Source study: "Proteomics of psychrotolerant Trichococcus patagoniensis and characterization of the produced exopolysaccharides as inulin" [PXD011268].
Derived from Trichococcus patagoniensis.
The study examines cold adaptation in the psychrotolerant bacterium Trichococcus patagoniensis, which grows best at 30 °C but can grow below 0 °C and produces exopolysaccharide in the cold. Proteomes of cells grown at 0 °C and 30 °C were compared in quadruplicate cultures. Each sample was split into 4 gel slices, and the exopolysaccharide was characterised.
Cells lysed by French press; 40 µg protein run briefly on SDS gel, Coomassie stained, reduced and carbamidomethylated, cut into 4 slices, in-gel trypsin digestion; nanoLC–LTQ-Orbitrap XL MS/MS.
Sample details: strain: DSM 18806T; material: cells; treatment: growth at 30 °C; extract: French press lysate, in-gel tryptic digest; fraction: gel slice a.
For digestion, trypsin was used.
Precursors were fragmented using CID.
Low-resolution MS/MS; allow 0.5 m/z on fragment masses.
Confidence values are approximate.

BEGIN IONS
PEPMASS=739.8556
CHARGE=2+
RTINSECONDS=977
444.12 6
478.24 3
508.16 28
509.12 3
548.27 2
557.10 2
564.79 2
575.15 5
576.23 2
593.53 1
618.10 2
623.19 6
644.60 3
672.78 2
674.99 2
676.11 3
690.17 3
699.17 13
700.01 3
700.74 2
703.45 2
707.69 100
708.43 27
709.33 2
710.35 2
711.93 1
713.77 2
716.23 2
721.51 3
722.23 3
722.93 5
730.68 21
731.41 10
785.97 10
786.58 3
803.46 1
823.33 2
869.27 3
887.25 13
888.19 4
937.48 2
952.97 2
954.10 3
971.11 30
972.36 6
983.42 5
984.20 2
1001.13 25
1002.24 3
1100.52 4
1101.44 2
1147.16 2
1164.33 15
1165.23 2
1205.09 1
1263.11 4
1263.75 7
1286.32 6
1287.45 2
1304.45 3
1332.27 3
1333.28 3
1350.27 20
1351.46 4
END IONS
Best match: KSVYNTYDSM(ox)VR - confident
Chemical formula: C63H99N17O22S
Precursor mass error: +6.4 ppm
Explained intensity: 47%
Cleavages seen: 7 of 11
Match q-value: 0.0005
Species: Trichococcus patagoniensis
Neutral mass: 1477.697 Da
Fragment annotation: 508.16 is y4 | 785.97 is y6 | 887.25 is y7 | 444.12 is y7^2 | 1001.13 is y8 | 1164.33 is y9 | 1350.27 is y11 | 478.24 is b4 | 971.11 is b8 | 1304.45 is b11 | 869.27 is y7-H2O | 1332.27 is y11-H2O | 1333.28 is y11-NH3 | 575.15 is b5-NH3 | 674.99 is b6-H2O | 676.11 is b6-NH3 | 954.10 is b8-NH3 | 1286.32 is b11-H2O | 730.68 is p-H2O^2 | 509.12 is y4 M+1 | 576.23 is b5-NH3 M+1 | 888.19 is y7 M+1 | 1002.24 is y8 M+1 | 1165.23 is y9 M+1 | 1351.46 is y11 M+1